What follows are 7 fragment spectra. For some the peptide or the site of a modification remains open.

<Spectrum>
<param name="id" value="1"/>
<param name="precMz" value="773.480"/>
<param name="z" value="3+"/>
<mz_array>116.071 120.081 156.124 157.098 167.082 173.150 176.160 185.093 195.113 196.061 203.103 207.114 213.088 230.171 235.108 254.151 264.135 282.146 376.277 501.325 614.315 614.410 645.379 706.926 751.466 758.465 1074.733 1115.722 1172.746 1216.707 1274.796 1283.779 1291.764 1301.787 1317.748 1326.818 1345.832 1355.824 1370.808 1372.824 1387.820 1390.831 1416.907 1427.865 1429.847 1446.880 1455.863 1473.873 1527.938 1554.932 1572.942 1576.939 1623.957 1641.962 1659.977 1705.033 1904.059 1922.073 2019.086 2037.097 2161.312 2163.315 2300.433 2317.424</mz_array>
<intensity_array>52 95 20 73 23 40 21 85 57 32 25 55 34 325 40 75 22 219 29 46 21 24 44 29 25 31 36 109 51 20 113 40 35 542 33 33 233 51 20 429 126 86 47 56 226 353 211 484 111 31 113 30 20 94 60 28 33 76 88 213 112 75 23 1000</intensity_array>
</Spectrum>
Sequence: TGLIK(tmt)GSGTAEVELK(tmt)K(tmt) (tentative, 50%)
What each peak is: {"y1": 376.277, "y5": 1074.733, "y7": 1274.796, "y11": 1576.939, "y10-H2O^2": 751.466, "b3-H2O": 254.151, "tag ion": 230.171}

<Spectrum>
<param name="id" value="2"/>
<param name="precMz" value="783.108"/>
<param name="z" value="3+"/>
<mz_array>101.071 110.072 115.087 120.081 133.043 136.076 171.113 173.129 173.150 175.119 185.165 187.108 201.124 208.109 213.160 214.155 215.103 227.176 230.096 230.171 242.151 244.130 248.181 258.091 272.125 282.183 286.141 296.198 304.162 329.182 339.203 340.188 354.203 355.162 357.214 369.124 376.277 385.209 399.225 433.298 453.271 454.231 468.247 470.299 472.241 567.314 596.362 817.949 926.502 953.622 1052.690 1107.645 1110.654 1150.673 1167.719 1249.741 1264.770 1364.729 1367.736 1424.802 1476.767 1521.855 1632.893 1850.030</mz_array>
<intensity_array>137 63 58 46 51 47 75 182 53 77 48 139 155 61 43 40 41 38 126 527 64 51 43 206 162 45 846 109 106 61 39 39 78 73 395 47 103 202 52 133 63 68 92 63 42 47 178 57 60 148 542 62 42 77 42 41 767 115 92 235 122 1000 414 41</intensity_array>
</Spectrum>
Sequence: LGDVISIQPC(cam)PDVK(tmt)YGK(tmt) (firm, 99%)
Mods: carbamidomethylation on C10, a TMT 6/10/11-plex tag on K14 and a TMT 6/10/11-plex tag on K17
Monoisotopic mass: 2346.3023 Da
Intensity explained: 79%
Cleavages seen: 13 of 16
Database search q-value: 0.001
What each peak is: {"y1": 376.277, "y2": 433.298, "y3": 596.362, "y4": 953.622, "y5": 1052.690, "y6": 1167.719, "y7": 1264.770, "y8": 1424.802, "y9": 1521.855, "y12": 1850.030, "b2": 171.113, "b3": 286.141, "b4": 385.209, "y10-NH3": 1632.893, "b6-H2O": 567.314, "a4": 357.214, "IS-CO internal": 173.129, "VI-CO internal": 185.165, "DV-CO internal": 187.108, "IS internal": 201.124, "VI internal": 213.160, "IQ-CO internal": 214.155, "DV internal": 215.103, "PC(cam)-CO internal": 230.096, "IQ internal": 242.151, "PC(cam) internal": 258.091, "GDV internal": 272.125, "SIQ internal": 329.182, "IQP internal": 339.203, "PC(cam)PDVK(tmt) internal": 926.502, "imm(Q)": 101.071, "imm(C(cam))": 133.043, "imm(Y)": 136.076, "tag ion": 230.171}

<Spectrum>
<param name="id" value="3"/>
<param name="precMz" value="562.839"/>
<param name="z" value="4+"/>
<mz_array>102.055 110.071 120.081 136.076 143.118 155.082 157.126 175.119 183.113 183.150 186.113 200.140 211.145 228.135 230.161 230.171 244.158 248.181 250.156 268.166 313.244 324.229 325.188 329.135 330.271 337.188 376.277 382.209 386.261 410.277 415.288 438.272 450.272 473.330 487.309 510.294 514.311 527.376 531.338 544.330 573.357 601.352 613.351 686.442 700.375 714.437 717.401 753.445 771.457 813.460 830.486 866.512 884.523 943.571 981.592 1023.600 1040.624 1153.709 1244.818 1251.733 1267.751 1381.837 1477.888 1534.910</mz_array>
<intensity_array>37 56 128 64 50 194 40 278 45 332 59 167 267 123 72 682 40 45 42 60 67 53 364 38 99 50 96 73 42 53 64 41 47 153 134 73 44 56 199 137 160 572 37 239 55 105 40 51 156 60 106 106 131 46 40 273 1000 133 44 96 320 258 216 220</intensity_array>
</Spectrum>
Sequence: (tmt)-KEGGLGPLNIPLLADVTRR (firm, 98%)
Mods: a TMT 6/10/11-plex tag on the N-terminus
Monoisotopic mass: 2247.3266 Da
Intensity explained: 79%
Cleavages seen: 13 of 18
What each peak is: {"y1": 175.119, "y4": 531.338, "y6": 717.401, "y7": 830.486, "y8": 943.571, "y9": 1040.624, "y10": 1153.709, "y11": 1267.751, "y13": 1477.888, "y14": 1534.910, "b2": 487.309, "b2^2": 244.158, "b3": 544.330, "b4": 601.352, "b5": 714.437, "b6": 771.457, "b8": 981.592, "y4-NH3": 514.311, "y6-NH3": 700.375, "y7-NH3": 813.460, "y9-NH3": 1023.600, "b6-H2O": 753.445, "a1": 330.271, "a4": 573.357, "a5": 686.442, "GP internal": 155.082, "PL-CO internal": 183.150, "LN-CO internal": 200.140, "PL internal": 211.145, "LN internal": 228.135, "LGP internal": 268.166, "IPL internal": 324.229, "PLN internal": 325.188, "GPLN internal": 382.209, "PLNI internal": 438.272, "PLLAD internal": 510.294, "imm(E)": 102.055, "tag ion": 230.171}

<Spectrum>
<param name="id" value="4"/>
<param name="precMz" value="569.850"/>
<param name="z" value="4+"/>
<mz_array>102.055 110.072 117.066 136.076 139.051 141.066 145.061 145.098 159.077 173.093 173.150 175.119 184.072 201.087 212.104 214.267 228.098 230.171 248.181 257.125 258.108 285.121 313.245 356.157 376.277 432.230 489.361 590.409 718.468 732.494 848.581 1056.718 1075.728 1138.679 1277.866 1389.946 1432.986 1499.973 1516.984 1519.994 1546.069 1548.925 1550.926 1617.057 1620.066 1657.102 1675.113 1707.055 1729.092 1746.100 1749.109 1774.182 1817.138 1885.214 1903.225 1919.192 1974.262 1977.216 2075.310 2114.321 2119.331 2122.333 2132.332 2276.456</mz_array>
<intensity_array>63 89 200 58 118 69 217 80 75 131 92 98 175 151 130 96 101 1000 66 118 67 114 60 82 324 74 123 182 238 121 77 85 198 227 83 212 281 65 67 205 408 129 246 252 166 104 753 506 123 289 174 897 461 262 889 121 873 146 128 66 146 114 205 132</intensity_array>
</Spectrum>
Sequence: GSGTAEVELK(tmt)K(tmt)GATLK(tmt) (firm, 99%)
Mods: a TMT 6/10/11-plex tag on K10, a TMT 6/10/11-plex tag on K11 and a TMT 6/10/11-plex tag on K16
Monoisotopic mass: 2275.3720 Da
Intensity explained: 61%
Cleavages seen: 13 of 15
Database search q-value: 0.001
What each peak is: {"y1": 376.277, "y2": 489.361, "y3": 590.409, "y5": 718.468, "y6": 1075.728, "y7": 1432.986, "y8": 1546.069, "y9": 1675.113, "y10": 1774.182, "y11": 1903.225, "y12": 1974.262, "y13": 2075.310, "y14": 2132.332, "b2": 145.061, "y9-H2O": 1657.102, "y11-H2O": 1885.214, "y14-H2O": 2114.321, "b3-H2O": 184.072, "b4-H2O": 285.121, "b5-H2O": 356.157, "a2": 117.066, "GT-H2O internal": 141.066, "TA-CO internal": 145.098, "GT internal": 159.077, "TA internal": 173.093, "AE internal": 201.087, "imm(E)": 102.055, "tag ion": 230.171}

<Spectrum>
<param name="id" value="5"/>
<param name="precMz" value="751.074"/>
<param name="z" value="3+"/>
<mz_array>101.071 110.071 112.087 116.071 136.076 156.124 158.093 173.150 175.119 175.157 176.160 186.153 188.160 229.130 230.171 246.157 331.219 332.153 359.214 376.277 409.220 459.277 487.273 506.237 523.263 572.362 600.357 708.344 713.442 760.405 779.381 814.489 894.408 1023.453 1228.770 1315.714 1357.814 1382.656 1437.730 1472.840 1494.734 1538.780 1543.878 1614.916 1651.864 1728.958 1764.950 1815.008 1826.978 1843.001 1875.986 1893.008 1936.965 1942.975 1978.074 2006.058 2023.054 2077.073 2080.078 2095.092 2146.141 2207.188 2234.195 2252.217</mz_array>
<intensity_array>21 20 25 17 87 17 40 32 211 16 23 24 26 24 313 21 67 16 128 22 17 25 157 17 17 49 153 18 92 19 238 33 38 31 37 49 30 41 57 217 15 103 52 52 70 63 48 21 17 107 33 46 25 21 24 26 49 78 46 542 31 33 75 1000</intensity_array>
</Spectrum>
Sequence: (tmt)-EQLITGK(tmt)EDAANNYAR (firm, 99%)
Mods: a TMT 6/10/11-plex tag on the N-terminus and a TMT 6/10/11-plex tag on K7
Monoisotopic mass: 2250.2010 Da
Intensity explained: 55%
Cleavages seen: 14 of 15
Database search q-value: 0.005
What each peak is: {"y1": 175.119, "y2": 246.157, "y3": 409.220, "y4": 523.263, "y6": 708.344, "y7": 779.381, "y8": 894.408, "y9": 1023.453, "y11": 1437.730, "y12": 1538.780, "y13": 1651.864, "y14": 1764.950, "y15": 1893.008, "b1": 359.214, "b2": 487.273, "b3": 600.357, "b4": 713.442, "b5": 814.489, "b7": 1228.770, "b8": 1357.814, "b9": 1472.840, "b10": 1543.878, "b11": 1614.916, "b12": 1728.958, "b13": 1843.001, "b14": 2006.058, "y1-NH3": 158.093, "y2-NH3": 229.130, "y4-NH3": 506.237, "y15-NH3": 1875.986, "a1": 331.219, "a2": 459.277, "a3": 572.362, "a13": 1815.008, "a14": 1978.074, "imm(Q)": 101.071, "imm(R-NH3)": 112.087, "imm(Y)": 136.076, "tag ion": 230.171}

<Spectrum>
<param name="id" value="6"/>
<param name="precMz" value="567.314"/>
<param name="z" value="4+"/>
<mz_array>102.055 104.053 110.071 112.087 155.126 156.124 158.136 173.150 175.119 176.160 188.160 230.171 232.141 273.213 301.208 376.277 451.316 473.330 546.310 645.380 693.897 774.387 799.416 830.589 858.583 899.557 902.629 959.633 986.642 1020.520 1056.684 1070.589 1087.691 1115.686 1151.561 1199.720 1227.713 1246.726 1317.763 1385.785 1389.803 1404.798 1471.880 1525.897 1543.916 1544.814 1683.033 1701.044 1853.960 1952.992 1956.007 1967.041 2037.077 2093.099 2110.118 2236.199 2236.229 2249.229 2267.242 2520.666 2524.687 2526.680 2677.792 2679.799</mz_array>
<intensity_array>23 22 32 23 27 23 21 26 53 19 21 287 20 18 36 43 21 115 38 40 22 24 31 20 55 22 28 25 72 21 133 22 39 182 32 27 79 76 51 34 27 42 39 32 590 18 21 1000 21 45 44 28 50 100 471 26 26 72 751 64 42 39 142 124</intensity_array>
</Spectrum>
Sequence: (tmt)-ALSK(tmt)QEMASASSSQR(me)GR (speculative, 35%)
What each peak is: {"y1": 175.119, "y2": 232.141, "y10": 1020.520, "y11": 1151.561, "b1": 301.208, "b4": 858.583, "b5": 986.642, "b6": 1115.686, "b7": 1246.726, "b8": 1317.763, "b9": 1404.798, "y7-NH3": 774.387, "b9-H2O^2": 693.897, "a1": 273.213, "a3": 473.330, "a4": 830.589, "a6": 1087.691, "imm(E)": 102.055, "imm(M)": 104.053, "imm(R-NH3)": 112.087, "tag ion": 230.171}

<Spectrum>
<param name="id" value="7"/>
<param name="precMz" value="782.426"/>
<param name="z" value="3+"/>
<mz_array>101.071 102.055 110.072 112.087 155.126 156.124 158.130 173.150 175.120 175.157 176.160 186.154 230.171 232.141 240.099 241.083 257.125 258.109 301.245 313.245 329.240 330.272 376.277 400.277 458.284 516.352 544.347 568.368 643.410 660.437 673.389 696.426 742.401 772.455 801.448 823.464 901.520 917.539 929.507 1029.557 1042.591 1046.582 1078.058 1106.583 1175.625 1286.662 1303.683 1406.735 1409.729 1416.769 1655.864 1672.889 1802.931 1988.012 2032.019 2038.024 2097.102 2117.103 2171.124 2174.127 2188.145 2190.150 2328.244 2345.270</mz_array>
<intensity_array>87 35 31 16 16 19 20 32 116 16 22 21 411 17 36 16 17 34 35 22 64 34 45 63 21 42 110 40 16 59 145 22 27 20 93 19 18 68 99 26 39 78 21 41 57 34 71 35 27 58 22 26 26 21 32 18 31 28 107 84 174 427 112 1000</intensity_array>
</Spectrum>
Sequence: K(tmt)WEQQLQEEQEQK(tmt)R (good, 90%); alternatively (tmt)-KWEQQLQEEQEQK(tmt)R (speculative, 10%)
Mods: a TMT 6/10/11-plex tag on K1 and a TMT 6/10/11-plex tag on K13
Monoisotopic mass: 2344.2541 Da
Intensity explained: 60%
Cleavages seen: 11 of 13
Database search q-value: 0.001
What each peak is for the first candidate: {"y1": 175.120, "y3": 660.437, "y5": 917.539, "y6": 1046.582, "y7": 1175.625, "y8": 1303.683, "y9": 1416.769, "y11": 1672.889, "y13": 1988.012, "b2": 544.347, "b3": 673.389, "b4": 801.448, "b5": 929.507, "b6": 1042.591, "y3-NH3": 643.410, "y4-NH3": 772.455, "y6-NH3": 1029.557, "y8-NH3": 1286.662, "y11-NH3": 1655.864, "a1": 330.272, "a2": 516.352, "prec": 2345.270, "imm(Q)": 101.071, "imm(E)": 102.055, "imm(R-NH3)": 112.087, "tag ion": 230.171}

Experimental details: The sample was taken from Homo sapiens. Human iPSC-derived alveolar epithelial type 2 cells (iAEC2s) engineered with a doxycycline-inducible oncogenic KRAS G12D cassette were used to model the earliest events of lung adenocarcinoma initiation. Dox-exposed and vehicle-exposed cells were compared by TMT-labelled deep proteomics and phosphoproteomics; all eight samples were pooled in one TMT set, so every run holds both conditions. Tryptic digestion, TMT 10-plex labelling of eight samples, pooling, basic reversed-phase HPLC into 12 fractions; each fraction analysed directly for proteome and after phosphopeptide enrichment; HCD on Q Exactive HF-X; MaxQuant/Andromeda peak lists. The proteins underwent trypsin digestion. MS instrument: Q Exactive HF-X. These are deconvoluted peaks, so an ion of higher charge, the precursor included, can appear at its 1+ m/z.